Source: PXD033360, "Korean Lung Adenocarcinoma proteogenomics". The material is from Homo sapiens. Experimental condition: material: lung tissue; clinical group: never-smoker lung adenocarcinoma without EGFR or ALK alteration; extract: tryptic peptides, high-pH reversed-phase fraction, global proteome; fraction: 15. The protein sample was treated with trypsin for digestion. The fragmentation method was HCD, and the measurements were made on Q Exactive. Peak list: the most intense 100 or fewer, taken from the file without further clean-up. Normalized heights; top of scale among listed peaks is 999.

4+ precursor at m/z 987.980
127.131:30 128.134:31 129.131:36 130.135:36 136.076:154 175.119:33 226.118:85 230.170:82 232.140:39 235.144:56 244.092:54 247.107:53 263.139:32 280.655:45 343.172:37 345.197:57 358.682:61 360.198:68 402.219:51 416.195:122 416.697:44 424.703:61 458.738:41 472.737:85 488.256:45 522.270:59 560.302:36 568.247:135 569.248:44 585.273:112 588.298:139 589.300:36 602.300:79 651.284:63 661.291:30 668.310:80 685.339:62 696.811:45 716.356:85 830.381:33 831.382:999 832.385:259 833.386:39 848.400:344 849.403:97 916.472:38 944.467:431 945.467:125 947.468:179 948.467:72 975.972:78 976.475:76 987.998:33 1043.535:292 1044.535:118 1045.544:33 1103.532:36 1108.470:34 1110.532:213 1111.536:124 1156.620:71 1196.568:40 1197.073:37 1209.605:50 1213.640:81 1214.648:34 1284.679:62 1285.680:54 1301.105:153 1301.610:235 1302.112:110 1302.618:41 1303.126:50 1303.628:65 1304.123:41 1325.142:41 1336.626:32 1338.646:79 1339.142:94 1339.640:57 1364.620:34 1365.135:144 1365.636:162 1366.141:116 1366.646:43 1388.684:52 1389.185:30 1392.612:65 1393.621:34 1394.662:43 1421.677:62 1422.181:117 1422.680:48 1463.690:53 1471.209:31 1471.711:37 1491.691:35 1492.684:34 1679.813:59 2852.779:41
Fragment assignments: {"831.38": "b5", "944.47": "b6", "848.40": "y7-CH4SO", "1043.54": "b7", "832.39": "b5 M+1", "1110.53": "y9-CH4SO", "947.47": "y8-CH4SO", "136.08": "Y immonium", "588.30": "b3", "945.47": "b6 M+1", "1111.54": "y9-CH4SO M+1", "1044.54": "b7 M+1", "585.27": "y5-NH3", "849.40": "y7-CH4SO M+1", "1339.14": "b23²⁺ M+1", "226.12": "internal-PQ", "716.36": "b4", "230.17": "whole tag", "1213.64": "b9", "1338.65": "b23²⁺", "602.30": "y5", "948.47": "y8-CH4SO M+1", "1156.62": "b8", "360.20": "y3", "1284.68": "b10", "685.34": "y6-CH4SO", "1679.81": "y16-CH4SO", "345.20": "b1", "1339.64": "b23²⁺ M+2", "235.14": "internal-VY-CO", "1285.68": "b10 M+1", "244.09": "internal-QD", "402.22": "b2", "1209.61": "y10-CH4SO", "488.26": "y4", "1196.57": "b19²⁺", "232.14": "y2", "833.39": "b5 M+2", "916.47": "a6", "1197.07": "b19²⁺ M+1", "343.17": "y3-NH3", "560.30": "a3", "130.14": "reporter ion", "129.13": "reporter ion", "589.30": "b3 M+1", "1103.53": "b17²⁺", "1214.65": "b9 M+1", "1045.54": "b7 M+2", "175.12": "y1", "263.14": "internal-VY", "128.13": "reporter ion", "127.13": "reporter ion"}
Ranked matches:
1. [+229.1629]-DGWQDIVIGAPQYFDRDGEVGGAVYVYM[+15.9949]NQQGR (98%)
PTMs: a TMT 6/10/11-plex tag on the N-terminus and oxidation on M28
Elemental formula: C172[13C]4H259N46[15N]O55S
Monoisotopic mass: 3947.8740 Da
Cleavages seen: 18 of 32
Source protein: Integrin alpha-6 (ITGA6, P23229)
Protein positions: 367-399
Species: Homo sapiens
Observed mass: 3947.891 Da